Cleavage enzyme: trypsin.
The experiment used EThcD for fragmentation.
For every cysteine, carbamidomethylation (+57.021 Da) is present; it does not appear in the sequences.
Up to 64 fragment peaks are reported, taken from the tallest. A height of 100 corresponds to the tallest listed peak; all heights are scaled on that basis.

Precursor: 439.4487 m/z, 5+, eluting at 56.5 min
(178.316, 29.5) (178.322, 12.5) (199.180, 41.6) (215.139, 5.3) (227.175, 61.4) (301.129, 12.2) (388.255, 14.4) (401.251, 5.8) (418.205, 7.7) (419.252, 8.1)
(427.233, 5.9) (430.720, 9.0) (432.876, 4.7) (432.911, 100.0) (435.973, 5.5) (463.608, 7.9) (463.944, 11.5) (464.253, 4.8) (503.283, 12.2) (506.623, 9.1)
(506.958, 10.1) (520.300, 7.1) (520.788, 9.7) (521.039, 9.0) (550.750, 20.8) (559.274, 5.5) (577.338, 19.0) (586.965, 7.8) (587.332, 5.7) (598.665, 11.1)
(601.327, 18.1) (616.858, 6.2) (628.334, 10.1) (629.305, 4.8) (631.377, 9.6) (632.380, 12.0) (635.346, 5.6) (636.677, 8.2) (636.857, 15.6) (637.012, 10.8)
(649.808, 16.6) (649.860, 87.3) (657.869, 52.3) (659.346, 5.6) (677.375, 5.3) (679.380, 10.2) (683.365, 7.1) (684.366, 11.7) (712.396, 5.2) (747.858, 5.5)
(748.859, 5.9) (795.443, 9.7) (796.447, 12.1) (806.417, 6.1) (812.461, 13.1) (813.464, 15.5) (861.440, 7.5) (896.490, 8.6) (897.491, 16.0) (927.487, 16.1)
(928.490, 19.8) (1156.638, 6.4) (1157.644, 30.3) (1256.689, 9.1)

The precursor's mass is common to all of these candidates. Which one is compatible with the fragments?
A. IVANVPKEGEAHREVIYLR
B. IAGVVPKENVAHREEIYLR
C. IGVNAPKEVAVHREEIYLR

C

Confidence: 98%
Marked peaks: z5 at 677.375 | z6 +E at 806.417 | z10++ at 635.346 | z15++ at 897.491 | z15+++ at 598.665 | z16+++ +N at 636.677 | c4 at 401.251 | c12++ at 616.858 | c13+++ +R at 463.608 | c14+++ +E at 506.623 | c16+++ +EI at 587.332 | c18+++ +YL at 679.380 | y15-H2O++ at 896.490 | c13+++ isotope at 463.944 | c14+++ isotope at 506.958 | z16+++ isotope at 637.012